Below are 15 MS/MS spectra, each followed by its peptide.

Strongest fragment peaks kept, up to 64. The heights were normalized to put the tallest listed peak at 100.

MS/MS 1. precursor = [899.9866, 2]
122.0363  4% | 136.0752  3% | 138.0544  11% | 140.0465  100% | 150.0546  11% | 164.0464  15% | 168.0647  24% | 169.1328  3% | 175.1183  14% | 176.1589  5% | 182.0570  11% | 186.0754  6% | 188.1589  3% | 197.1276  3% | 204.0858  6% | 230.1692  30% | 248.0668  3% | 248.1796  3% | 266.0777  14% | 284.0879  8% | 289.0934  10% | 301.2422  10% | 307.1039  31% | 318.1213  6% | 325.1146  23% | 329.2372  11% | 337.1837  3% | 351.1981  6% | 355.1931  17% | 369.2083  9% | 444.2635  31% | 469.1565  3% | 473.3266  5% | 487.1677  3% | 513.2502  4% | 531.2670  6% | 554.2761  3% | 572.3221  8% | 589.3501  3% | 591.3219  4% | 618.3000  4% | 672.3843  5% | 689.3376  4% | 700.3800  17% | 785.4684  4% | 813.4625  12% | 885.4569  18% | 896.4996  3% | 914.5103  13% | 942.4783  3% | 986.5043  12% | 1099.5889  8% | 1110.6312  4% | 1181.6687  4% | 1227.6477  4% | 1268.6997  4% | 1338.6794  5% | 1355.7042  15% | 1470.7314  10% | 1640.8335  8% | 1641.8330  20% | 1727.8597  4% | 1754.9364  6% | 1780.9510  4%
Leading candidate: (tmt)-VDQQITPVASPVC(cam)R
Match confidence: 99%
Other possibilities: none
Labelled peaks: 175.12 [y1]; 531.27 [y4]; 618.30 [y5]; 689.34 [y6]; 885.46 [y8]; 986.50 [y9]; 1099.59 [y10]; 1227.65 [y11]; 1355.70 [y12]; 1470.73 [y13]; 329.24 [b1]; 444.26 [b2]; 572.32 [b3]; 700.38 [b4]; 813.46 [b5]; 914.51 [b6]; 1110.63 [b8]; 1181.67 [b9]; 1268.70 [b10]; 318.12 [y2-17]; 1338.68 [y12-17]; 896.50 [b6-18]; 301.24 [a1]; 672.38 [a4]; 785.47 [a5]; 355.19 [internal PVAS]; 230.17 [cleaved tag]

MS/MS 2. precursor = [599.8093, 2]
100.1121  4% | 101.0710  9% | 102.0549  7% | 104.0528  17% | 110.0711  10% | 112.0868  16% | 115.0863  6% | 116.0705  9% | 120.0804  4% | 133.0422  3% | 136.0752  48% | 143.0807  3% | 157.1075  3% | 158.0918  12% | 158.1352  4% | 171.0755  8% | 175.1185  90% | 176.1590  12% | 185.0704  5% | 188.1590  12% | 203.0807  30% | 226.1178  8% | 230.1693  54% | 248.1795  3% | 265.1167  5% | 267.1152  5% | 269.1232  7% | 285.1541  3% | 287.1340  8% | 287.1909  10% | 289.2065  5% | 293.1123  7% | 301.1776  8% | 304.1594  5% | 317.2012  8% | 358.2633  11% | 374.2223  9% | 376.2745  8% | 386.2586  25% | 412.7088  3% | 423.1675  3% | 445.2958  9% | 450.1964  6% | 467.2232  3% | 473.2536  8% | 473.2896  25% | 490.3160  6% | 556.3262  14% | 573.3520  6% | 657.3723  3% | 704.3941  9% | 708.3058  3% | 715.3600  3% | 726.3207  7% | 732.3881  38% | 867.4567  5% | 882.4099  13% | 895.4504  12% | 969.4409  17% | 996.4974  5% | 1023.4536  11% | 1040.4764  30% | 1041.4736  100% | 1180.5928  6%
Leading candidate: (tmt)-SGVQMYER
Match confidence: 99%
Other possibilities: none
Labelled peaks: 175.12 [y1]; 304.16 [y2]; 467.22 [y3]; 726.32 [y5]; 882.41 [y7]; 317.20 [b1]; 374.22 [b2]; 473.29 [b3]; 732.39 [b5]; 895.45 [b6]; 157.11 [y1-18]; 158.09 [y1-17]; 287.13 [y2-17]; 450.20 [y3-17]; 708.31 [y5-18]; 715.36 [b5-17]; 289.21 [a1]; 445.30 [a3]; 704.39 [a5]; 867.46 [a6]; 285.15 [internal GVQ]; 423.17 [internal QMY]; 101.07 [immonium Q]; 102.05 [immonium E]; 104.05 [immonium M]; 112.09 [immonium R-17]; 136.08 [immonium Y]; 230.17 [cleaved tag]

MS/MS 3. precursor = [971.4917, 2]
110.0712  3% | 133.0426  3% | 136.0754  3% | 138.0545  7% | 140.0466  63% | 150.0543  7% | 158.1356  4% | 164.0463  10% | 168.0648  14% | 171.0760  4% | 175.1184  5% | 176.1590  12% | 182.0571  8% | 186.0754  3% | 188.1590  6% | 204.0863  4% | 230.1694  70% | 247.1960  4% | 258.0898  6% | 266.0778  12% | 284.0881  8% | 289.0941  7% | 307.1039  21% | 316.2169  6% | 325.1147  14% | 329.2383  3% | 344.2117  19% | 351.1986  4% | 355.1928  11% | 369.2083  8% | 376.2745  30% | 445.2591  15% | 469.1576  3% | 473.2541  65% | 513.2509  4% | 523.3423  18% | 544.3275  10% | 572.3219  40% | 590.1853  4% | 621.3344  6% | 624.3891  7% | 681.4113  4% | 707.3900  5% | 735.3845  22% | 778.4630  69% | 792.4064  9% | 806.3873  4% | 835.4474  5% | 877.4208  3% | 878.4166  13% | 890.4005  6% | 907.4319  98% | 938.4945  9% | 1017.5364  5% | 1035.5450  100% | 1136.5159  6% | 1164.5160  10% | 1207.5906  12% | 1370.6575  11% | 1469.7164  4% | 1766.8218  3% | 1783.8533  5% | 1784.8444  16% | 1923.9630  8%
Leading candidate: (tmt)-NEVYGDPC(cam)PGTFK(tmt)
Match confidence: 99%
Other possibilities: none
Labelled peaks: 376.27 [y1]; 523.34 [y2]; 624.39 [y3]; 681.41 [y4]; 778.46 [y5]; 938.49 [y6]; 1035.55 [y7]; 1207.59 [y9]; 1370.66 [y10]; 1469.72 [y11]; 344.21 [b1]; 473.25 [b2]; 572.32 [b3]; 735.38 [b4]; 792.41 [b5]; 907.43 [b6]; 1164.52 [b8]; 1017.54 [y7-18]; 890.40 [b6-17]; 316.22 [a1]; 445.26 [a2]; 544.33 [a3]; 707.39 [a4]; 1136.52 [a8]; 258.09 [internal PC(cam)]; 133.04 [immonium C(cam)]; 136.08 [immonium Y]; 230.17 [cleaved tag]

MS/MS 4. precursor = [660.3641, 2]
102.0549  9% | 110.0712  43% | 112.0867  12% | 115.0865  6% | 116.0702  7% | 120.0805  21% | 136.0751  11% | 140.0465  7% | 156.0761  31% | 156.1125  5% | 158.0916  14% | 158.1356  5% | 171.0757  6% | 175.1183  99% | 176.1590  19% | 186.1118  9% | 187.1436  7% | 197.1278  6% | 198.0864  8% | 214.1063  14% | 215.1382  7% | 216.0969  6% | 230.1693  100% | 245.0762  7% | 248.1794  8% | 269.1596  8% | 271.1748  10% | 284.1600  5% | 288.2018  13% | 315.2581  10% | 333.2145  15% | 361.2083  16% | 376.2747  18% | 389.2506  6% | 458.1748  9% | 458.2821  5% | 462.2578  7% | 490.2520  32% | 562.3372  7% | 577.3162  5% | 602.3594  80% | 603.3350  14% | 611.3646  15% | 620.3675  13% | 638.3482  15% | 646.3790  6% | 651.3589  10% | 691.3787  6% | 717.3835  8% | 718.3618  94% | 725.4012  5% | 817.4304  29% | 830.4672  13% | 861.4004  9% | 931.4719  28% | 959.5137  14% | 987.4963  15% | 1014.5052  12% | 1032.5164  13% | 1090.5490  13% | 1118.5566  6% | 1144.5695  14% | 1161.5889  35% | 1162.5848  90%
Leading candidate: (tmt)-MEIDVNTIR
Match confidence: 99%
Other possibilities: none
Labelled peaks: 175.12 [y1]; 288.20 [y2]; 389.25 [y3]; 602.36 [y5]; 717.38 [y6]; 830.47 [y7]; 959.51 [y8]; 361.21 [b1]; 490.25 [b2]; 603.34 [b3]; 718.36 [b4]; 817.43 [b5]; 931.47 [b6]; 1032.52 [b7]; 158.09 [y1-17]; 271.17 [y2-17]; 1014.51 [b7-18]; 333.21 [a1]; 462.26 [a2]; 651.36 [precursor-18^2]; 187.14 [internal TI-28]; 197.13 [internal TI-18]; 198.09 [internal NT-18]; 215.14 [internal TI]; 216.10 [internal NT]; 102.05 [immonium E]; 112.09 [immonium R-17]; 230.17 [cleaved tag]

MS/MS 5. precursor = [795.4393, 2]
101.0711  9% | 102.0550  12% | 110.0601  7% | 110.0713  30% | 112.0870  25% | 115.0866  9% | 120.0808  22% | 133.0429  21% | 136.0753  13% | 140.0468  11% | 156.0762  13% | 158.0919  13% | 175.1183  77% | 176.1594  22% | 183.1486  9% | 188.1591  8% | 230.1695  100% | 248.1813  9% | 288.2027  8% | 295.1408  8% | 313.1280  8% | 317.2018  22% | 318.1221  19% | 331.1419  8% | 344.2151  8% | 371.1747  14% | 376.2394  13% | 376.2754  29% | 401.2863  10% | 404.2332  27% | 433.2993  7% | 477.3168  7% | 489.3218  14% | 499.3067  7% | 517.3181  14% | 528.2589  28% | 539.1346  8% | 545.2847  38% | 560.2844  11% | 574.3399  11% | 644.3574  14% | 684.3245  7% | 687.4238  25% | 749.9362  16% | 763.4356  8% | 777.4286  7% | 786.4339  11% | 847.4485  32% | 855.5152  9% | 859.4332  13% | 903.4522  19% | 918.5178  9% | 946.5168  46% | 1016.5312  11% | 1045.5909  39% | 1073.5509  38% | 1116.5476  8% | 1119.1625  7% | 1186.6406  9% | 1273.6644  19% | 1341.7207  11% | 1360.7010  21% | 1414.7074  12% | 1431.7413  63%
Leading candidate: (tmt)-SSLGLC(cam)VVPIC(cam)R
Match confidence: 99%
Other possibilities: none
Labelled peaks: 175.12 [y1]; 545.28 [y4]; 644.36 [y5]; 903.45 [y7]; 1016.53 [y8]; 1073.55 [y9]; 1186.64 [y10]; 1273.66 [y11]; 317.20 [b1]; 404.23 [b2]; 517.32 [b3]; 574.34 [b4]; 687.42 [b5]; 847.45 [b6]; 946.52 [b7]; 1045.59 [b8]; 158.09 [y1-17]; 318.12 [y2-17]; 528.26 [y4-17]; 499.31 [b3-18]; 376.24 [a2]; 489.32 [a3]; 786.43 [precursor-18^2]; 331.14 [internal GLC(cam)]; 371.17 [internal PIC(cam)]; 112.09 [immonium R-17]; 133.04 [immonium C(cam)]; 230.17 [cleaved tag]

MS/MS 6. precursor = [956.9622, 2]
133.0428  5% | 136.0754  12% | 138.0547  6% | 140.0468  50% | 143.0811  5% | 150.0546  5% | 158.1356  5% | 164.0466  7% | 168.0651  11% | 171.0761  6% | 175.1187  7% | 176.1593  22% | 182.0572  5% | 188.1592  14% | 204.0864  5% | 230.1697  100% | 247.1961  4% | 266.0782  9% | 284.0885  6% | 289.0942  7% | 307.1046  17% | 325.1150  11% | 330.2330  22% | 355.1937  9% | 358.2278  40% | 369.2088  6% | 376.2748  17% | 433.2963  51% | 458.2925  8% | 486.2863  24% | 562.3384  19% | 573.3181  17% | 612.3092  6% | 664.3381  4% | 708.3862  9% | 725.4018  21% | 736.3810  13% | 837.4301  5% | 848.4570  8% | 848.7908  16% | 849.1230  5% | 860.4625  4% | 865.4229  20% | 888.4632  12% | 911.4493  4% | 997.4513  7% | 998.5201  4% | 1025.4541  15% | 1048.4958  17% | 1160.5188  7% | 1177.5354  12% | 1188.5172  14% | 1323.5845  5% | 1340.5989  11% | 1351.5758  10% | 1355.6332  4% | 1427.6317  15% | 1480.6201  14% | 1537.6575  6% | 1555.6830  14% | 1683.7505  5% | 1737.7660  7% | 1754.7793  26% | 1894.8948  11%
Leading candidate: (tmt)-QQSYEC(cam)YYEGK(tmt)
Match confidence: 99%
Other possibilities: none
Labelled peaks: 376.27 [y1]; 433.30 [y2]; 562.34 [y3]; 725.40 [y4]; 888.46 [y5]; 1048.50 [y6]; 1177.54 [y7]; 1340.60 [y8]; 1427.63 [y9]; 1555.68 [y10]; 358.23 [b1]; 486.29 [b2]; 573.32 [b3]; 736.38 [b4]; 865.42 [b5]; 1025.45 [b6]; 1188.52 [b7]; 1351.58 [b8]; 1480.62 [b9]; 1160.52 [y7-17]; 1323.58 [y8-17]; 330.23 [a1]; 458.29 [a2]; 708.39 [a4]; 837.43 [a5]; 133.04 [immonium C(cam)]; 136.08 [immonium Y]; 230.17 [cleaved tag]

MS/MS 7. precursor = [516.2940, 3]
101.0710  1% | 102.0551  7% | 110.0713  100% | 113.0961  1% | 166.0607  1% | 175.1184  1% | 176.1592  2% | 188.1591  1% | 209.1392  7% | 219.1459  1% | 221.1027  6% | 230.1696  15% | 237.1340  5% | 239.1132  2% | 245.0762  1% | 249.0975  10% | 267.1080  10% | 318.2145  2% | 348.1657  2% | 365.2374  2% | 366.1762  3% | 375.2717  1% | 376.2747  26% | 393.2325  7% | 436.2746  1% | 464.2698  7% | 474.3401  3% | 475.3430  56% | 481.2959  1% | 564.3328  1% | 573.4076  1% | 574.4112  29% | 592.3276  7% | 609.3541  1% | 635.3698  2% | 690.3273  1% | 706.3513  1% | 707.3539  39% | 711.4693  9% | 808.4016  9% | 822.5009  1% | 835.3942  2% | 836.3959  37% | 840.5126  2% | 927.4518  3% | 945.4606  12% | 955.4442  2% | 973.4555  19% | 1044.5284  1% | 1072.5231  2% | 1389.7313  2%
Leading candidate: (tmt)-YAQDEHVVK(tmt)
Match confidence: 99%
Other possibilities: none
Labelled peaks: 376.27 [y1]; 475.34 [y2]; 574.41 [y3]; 711.47 [y4]; 840.51 [y5]; 393.23 [b1]; 464.27 [b2]; 592.33 [b3]; 707.35 [b4]; 836.40 [b5]; 973.46 [b6]; 1072.52 [b7]; 822.50 [y5-18]; 690.33 [b4-17]; 955.44 [b6-18]; 365.24 [a1]; 436.27 [a2]; 564.33 [a3]; 808.40 [a5]; 945.46 [a6]; 1044.53 [a7]; 209.14 [internal HV-28]; 237.13 [internal HV]; 239.11 [internal EH-28]; 245.08 [internal DE]; 249.10 [internal EH-18]; 267.11 [internal EH]; 348.17 [internal EHV-18]; 366.18 [internal EHV]; 101.07 [immonium Q]; 102.06 [immonium E]; 110.07 [immonium H]; 230.17 [cleaved tag]

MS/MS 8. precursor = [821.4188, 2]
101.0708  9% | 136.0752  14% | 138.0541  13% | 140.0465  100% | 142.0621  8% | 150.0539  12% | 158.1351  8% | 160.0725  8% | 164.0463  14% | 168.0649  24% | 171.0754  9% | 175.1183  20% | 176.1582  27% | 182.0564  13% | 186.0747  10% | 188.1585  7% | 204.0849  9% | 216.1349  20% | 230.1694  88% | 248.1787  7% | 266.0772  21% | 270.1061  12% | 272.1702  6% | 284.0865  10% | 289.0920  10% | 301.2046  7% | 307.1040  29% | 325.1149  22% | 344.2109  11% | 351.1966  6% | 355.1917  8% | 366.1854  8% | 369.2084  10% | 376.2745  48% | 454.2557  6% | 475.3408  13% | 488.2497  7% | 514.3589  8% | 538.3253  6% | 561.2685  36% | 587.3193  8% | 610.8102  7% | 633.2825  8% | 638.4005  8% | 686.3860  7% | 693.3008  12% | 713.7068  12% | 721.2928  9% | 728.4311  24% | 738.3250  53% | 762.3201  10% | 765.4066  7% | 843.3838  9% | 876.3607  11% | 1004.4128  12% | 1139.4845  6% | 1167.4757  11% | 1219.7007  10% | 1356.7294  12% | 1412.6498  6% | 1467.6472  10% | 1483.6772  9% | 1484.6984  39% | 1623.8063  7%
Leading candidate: (tmt)-NC(cam)EENQYVK(tmt)
Match confidence: 90%
Other possibilities: none
Labelled peaks: 376.27 [y1]; 475.34 [y2]; 638.40 [y3]; 344.21 [b1]; 633.28 [b3]; 762.32 [b4]; 876.36 [b5]; 1004.41 [b6]; 1167.48 [b7]; 1139.48 [a7]; 101.07 [immonium Q]; 136.08 [immonium Y]; 230.17 [cleaved tag]

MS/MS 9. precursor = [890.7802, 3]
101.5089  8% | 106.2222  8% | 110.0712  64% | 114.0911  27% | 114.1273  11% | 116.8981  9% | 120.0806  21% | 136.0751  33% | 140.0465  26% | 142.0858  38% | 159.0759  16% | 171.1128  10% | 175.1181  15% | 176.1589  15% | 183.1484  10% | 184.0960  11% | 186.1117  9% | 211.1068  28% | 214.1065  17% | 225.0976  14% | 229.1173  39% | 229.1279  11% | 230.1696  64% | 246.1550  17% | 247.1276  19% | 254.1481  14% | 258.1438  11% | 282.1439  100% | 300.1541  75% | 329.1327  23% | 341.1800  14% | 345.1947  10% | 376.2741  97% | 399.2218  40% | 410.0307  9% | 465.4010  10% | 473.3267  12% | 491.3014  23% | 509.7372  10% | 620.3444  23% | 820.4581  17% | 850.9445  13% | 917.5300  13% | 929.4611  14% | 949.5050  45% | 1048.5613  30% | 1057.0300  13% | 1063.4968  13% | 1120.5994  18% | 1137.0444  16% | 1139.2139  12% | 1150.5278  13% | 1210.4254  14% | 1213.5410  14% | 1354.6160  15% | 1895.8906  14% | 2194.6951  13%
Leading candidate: (ac)-VSAVANGGDHTLYSHAVESLEDK(tmt)
Match confidence: 90%
Other possibilities: none
Labelled peaks: 376.27 [y1]; 491.30 [y2]; 246.16 [y2^2]; 620.34 [y3]; 820.46 [y5]; 949.51 [y6]; 1048.56 [y7]; 142.09 [b1]; 229.12 [b2]; 300.15 [b3]; 399.22 [b4]; 211.11 [b2-18]; 282.14 [b3-18]; 114.09 [a1]; 159.08 [internal SA]; 171.11 [internal AV]; 225.10 [internal SH]; 258.14 [internal SAV]; 110.07 [immonium H]; 136.08 [immonium Y]; 230.17 [cleaved tag]

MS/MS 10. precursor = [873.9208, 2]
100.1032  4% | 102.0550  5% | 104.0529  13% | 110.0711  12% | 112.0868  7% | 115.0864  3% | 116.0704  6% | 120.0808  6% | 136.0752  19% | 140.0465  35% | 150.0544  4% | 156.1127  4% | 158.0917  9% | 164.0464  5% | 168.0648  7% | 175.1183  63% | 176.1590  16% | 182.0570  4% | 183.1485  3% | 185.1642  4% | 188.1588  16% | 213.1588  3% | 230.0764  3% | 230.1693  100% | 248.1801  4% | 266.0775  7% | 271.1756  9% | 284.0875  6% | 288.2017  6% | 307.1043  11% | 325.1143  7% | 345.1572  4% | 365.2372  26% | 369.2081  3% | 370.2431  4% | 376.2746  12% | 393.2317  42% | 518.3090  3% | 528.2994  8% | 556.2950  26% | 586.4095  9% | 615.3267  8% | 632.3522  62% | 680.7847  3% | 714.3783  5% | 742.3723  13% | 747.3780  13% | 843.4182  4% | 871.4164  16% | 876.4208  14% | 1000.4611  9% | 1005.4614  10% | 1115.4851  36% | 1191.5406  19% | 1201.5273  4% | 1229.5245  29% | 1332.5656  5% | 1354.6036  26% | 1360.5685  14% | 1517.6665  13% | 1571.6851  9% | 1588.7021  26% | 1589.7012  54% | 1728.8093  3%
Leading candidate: (tmt)-YYWEEDNMVIR
Match confidence: 99%
Other possibilities: none
Labelled peaks: 175.12 [y1]; 288.20 [y2]; 518.31 [y4]; 632.35 [y5]; 747.38 [y6]; 876.42 [y7]; 1005.46 [y8]; 1191.54 [y9]; 1354.60 [y10]; 393.23 [b1]; 556.30 [b2]; 742.37 [b3]; 871.42 [b4]; 1000.46 [b5]; 1115.49 [b6]; 1229.52 [b7]; 1360.57 [b8]; 158.09 [y1-17]; 271.18 [y2-17]; 370.24 [y3-17]; 615.33 [y5-17]; 365.24 [a1]; 528.30 [a2]; 714.38 [a3]; 843.42 [a4]; 1201.53 [a7]; 1332.57 [a8]; 185.16 [internal VI-28]; 213.16 [internal VI]; 230.08 [internal DN]; 345.16 [internal NMV]; 102.06 [immonium E]; 104.05 [immonium M]; 112.09 [immonium R-17]; 136.08 [immonium Y]; 230.17 [cleaved tag]

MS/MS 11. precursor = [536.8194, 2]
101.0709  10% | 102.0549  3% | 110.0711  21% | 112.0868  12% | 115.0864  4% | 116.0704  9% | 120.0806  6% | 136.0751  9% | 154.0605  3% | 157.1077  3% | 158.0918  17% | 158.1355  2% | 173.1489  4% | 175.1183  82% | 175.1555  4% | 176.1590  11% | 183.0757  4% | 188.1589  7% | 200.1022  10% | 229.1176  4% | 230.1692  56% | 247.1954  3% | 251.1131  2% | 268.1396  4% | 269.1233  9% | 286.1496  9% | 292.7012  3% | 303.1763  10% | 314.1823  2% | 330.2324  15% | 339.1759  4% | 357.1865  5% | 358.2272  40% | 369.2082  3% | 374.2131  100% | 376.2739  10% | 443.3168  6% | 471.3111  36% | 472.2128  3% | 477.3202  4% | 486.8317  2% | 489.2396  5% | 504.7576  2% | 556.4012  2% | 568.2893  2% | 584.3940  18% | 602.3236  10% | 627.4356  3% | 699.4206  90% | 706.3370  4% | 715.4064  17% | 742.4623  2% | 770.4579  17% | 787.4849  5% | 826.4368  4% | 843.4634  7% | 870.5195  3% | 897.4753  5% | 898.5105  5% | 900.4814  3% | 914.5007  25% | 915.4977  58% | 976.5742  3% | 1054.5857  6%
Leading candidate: (tmt)-QILDAQR
Match confidence: 99%
Other possibilities: none
Labelled peaks: 175.12 [y1]; 303.18 [y2]; 374.21 [y3]; 489.24 [y4]; 602.32 [y5]; 715.41 [y6]; 358.23 [b1]; 471.31 [b2]; 584.39 [b3]; 699.42 [b4]; 770.46 [b5]; 898.51 [b6]; 157.11 [y1-18]; 158.09 [y1-17]; 286.15 [y2-17]; 357.19 [y3-17]; 472.21 [y4-17]; 330.23 [a1]; 443.32 [a2]; 556.40 [a3]; 742.46 [a5]; 870.52 [a6]; 200.10 [internal AQ]; 229.12 [internal LD]; 101.07 [immonium Q]; 112.09 [immonium R-17]; 230.17 [cleaved tag]

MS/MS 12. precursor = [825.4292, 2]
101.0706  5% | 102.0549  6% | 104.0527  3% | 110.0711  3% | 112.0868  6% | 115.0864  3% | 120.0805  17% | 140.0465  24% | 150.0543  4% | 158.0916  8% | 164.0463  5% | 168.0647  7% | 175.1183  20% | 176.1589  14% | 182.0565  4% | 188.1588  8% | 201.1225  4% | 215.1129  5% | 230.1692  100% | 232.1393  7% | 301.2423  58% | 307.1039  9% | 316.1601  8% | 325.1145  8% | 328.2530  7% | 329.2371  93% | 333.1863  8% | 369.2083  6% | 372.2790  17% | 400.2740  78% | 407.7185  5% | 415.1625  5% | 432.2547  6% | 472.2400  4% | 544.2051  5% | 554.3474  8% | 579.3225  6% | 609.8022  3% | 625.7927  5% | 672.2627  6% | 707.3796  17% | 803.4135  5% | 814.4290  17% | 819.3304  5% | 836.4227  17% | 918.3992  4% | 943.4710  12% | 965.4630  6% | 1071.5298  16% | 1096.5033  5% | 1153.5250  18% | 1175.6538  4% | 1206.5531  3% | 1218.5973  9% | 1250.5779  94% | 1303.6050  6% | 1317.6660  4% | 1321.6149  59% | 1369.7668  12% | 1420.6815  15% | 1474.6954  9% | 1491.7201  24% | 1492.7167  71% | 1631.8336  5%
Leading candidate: (tmt)-VAPGMEEQFVTGR
Match confidence: 99%
Other possibilities: none
Labelled peaks: 175.12 [y1]; 232.14 [y2]; 333.19 [y3]; 432.25 [y4]; 579.32 [y5]; 707.38 [y6]; 836.42 [y7]; 965.46 [y8]; 1096.50 [y9]; 1153.53 [y10]; 1250.58 [y11]; 625.79 [y11^2]; 1321.61 [y12]; 329.24 [b1]; 400.27 [b2]; 554.35 [b4]; 814.43 [b6]; 943.47 [b7]; 1071.53 [b8]; 1218.60 [b9]; 1317.67 [b10]; 158.09 [y1-17]; 215.11 [y2-17]; 316.16 [y3-17]; 1303.61 [y12-18]; 301.24 [a1]; 372.28 [a2]; 201.12 [internal VT]; 415.16 [internal PGME]; 544.21 [internal PGMEE]; 672.26 [internal PGMEEQ]; 101.07 [immonium Q]; 102.05 [immonium E]; 104.05 [immonium M]; 112.09 [immonium R-17]; 120.08 [immonium F]; 230.17 [cleaved tag]

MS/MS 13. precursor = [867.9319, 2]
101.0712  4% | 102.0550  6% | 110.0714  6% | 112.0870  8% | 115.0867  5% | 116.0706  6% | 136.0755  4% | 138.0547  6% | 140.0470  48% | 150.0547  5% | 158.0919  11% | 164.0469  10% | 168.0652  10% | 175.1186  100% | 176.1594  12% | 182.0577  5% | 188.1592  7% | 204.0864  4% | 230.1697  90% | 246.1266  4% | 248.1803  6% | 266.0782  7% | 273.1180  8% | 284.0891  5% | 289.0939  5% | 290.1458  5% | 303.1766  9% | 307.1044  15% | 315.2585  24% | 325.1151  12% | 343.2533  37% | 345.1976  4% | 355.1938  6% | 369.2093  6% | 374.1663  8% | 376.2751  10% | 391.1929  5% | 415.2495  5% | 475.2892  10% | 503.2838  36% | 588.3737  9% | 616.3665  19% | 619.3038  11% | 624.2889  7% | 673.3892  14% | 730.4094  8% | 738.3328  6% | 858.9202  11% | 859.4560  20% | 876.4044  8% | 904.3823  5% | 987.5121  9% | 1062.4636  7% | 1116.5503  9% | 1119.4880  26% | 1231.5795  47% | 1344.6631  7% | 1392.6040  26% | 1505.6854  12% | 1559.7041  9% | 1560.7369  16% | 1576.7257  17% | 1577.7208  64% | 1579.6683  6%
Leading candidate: (tmt)-LC(cam)IGGEQEDITDR
Match confidence: 99%
Other possibilities: none
Labelled peaks: 175.12 [y1]; 290.15 [y2]; 391.19 [y3]; 619.30 [y5]; 876.40 [y7]; 1062.46 [y9]; 1119.49 [y10]; 1392.60 [y12]; 343.25 [b1]; 503.28 [b2]; 616.37 [b3]; 673.39 [b4]; 730.41 [b5]; 859.46 [b6]; 987.51 [b7]; 1116.55 [b8]; 1231.58 [b9]; 1344.66 [b10]; 1560.74 [b12]; 158.09 [y1-17]; 273.12 [y2-17]; 374.17 [y3-17]; 315.26 [a1]; 475.29 [a2]; 588.37 [a3]; 858.92 [precursor-18^2]; 101.07 [immonium Q]; 102.06 [immonium E]; 112.09 [immonium R-17]; 230.17 [cleaved tag]

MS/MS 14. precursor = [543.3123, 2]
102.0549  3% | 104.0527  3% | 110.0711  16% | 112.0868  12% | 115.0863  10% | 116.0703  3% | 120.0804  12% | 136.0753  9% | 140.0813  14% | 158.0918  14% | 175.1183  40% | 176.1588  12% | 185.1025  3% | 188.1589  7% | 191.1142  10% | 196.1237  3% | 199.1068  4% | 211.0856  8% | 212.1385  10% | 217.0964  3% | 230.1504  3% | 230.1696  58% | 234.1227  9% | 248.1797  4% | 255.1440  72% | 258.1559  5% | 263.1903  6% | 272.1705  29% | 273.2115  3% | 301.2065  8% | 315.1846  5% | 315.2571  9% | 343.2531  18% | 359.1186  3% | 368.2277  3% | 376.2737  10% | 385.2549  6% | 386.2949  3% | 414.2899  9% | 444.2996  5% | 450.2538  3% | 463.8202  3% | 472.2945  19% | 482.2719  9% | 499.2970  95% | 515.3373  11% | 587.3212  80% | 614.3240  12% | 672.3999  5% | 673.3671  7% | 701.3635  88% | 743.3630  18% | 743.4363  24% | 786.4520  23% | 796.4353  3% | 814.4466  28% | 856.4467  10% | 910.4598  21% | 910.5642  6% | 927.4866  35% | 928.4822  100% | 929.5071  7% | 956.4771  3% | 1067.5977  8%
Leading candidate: (tmt)-LEDNLPR
Match confidence: 99%
Other possibilities: none
Labelled peaks: 175.12 [y1]; 272.17 [y2]; 385.25 [y3]; 499.30 [y4]; 614.32 [y5]; 743.36 [y6]; 343.25 [b1]; 472.29 [b2]; 587.32 [b3]; 701.36 [b4]; 814.45 [b5]; 158.09 [y1-17]; 255.14 [y2-17]; 368.23 [y3-17]; 482.27 [y4-17]; 796.44 [b5-18]; 315.26 [a1]; 444.30 [a2]; 673.37 [a4]; 786.45 [a5]; 359.12 [internal EDN]; 102.05 [immonium E]; 112.09 [immonium R-17]; 230.17 [cleaved tag]

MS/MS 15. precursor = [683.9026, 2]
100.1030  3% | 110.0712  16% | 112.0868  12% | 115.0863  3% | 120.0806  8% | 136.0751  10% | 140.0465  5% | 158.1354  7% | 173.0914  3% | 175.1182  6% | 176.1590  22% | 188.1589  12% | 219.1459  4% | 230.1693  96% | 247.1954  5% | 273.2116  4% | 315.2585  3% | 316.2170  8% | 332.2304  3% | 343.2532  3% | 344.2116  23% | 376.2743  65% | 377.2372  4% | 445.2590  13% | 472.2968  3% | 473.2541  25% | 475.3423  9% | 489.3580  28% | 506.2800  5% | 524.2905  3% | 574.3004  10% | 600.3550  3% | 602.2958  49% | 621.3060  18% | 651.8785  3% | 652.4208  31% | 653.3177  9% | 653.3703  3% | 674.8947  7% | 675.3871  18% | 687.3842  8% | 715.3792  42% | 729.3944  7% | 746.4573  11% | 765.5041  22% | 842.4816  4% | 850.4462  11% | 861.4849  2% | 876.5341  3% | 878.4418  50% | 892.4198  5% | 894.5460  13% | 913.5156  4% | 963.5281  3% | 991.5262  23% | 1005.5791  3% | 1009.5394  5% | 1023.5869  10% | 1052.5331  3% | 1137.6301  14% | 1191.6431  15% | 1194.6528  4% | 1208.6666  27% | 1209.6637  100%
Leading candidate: (tmt)-NEELYIK(tmt)
Match confidence: 99%
Other possibilities: none
Labelled peaks: 376.27 [y1]; 489.36 [y2]; 652.42 [y3]; 765.50 [y4]; 894.55 [y5]; 1023.59 [y6]; 344.21 [b1]; 473.25 [b2]; 602.30 [b3]; 715.38 [b4]; 878.44 [b5]; 991.53 [b6]; 876.53 [y5-18]; 1005.58 [y6-18]; 316.22 [a1]; 445.26 [a2]; 574.30 [a3]; 687.38 [a4]; 850.45 [a5]; 963.53 [a6]; 674.89 [precursor-18^2]; 675.39 [precursor-17^2]; 136.08 [immonium Y]; 230.17 [cleaved tag]

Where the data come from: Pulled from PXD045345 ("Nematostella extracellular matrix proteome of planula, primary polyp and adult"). The sample was obtained from Nematostella vectensis. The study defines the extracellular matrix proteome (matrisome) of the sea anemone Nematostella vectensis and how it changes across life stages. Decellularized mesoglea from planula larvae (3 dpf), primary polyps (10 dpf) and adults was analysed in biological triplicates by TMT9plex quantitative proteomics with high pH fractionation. For digestion, trypsin was used. Data were collected on Q Exactive.